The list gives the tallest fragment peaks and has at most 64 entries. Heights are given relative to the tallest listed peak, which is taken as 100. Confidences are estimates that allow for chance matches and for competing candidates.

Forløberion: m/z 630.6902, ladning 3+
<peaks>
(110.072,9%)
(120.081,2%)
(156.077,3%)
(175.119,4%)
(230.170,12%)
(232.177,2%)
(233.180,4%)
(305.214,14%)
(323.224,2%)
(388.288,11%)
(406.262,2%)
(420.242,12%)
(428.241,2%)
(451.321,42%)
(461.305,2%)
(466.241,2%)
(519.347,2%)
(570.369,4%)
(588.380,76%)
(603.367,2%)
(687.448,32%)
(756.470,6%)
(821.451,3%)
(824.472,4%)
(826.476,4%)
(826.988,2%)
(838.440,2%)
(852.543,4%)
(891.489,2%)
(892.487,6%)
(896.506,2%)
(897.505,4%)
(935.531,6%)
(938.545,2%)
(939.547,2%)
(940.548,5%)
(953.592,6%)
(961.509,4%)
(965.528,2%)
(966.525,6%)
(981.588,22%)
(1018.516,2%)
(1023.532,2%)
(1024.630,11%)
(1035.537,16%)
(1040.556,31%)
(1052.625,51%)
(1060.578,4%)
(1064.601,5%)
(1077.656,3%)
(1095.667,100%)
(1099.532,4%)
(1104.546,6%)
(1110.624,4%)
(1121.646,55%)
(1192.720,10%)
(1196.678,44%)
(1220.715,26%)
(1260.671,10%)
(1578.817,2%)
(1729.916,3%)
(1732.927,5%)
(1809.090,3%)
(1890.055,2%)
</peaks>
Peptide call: [TMTpro]-DK[TMTpro]EAC[Trioxidation]VHK[TMTpro] [0.90]
Modified residues: a TMTpro tag on the N-terminus, a TMTpro tag on K2, trioxidation on C5 and a TMTpro tag on K8
Molecular formula: C62[13C]21H139N15[15N]6O25S
Calculated mass: 1889.0498 Da
Bonds covered: 7 of 7
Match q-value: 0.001
From protein: Serotransferrin (TF, P02787)
Residues: 611-618
Residues the ladder does not order: none
Annotated peaks:
mz,ion
110.072,imm(H)
305.214,intact tag
420.242,b1
451.321,y1
570.369,y2-H2O
588.380,y2
687.448,y3
838.440,y4
852.543,b2
953.592,a3
981.588,b3
1024.630,a4
1052.625,b4
1890.055,precursor

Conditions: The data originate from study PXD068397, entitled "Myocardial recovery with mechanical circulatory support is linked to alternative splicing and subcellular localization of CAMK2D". organism=Homo sapiens. The protein sample was treated with trypsin for digestion. Mass spectrometer: Q Exactive HF-X. These are deconvoluted peaks, so an ion of higher charge, the precursor included, can appear at its 1+ m/z.